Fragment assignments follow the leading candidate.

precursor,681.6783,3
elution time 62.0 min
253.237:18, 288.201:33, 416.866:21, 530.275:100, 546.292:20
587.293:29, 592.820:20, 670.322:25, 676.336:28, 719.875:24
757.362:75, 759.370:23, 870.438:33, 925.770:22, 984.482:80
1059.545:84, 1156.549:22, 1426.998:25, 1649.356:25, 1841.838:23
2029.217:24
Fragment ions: {"288.201": "y2", "530.275": "y9^2", "546.292": "y4", "587.293": "y10^2", "670.322": "b6", "757.362": "b7", "870.438": "b8", "984.482": "b9", "1059.545": "y9", "1156.549": "y10-NH3"}
Best candidate: NRNEVGSINPNSSKEEIR
How sure: strong
Mods: none; Calculated monoisotopic mass: 2042.0141 Da; Mass error: -0.5 ppm; Bond coverage: 6 of 17; From protein: SH3 domain-containing protein (TRIADDRAFT_59503, B3S5L2); Protein positions: 824-841; Observed mass: 2042.013 Da; Order not fixed by the main ion series: N1-G6, P10-K14, I17-R18

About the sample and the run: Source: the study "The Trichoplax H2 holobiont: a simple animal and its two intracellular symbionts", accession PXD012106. The sample was obtained from Trichoplax sp. H2. Experimental condition: material: whole animals. Digestion of the proteins employed trypsin. The instrument was Q Exactive, and the fragmentation method was HCD.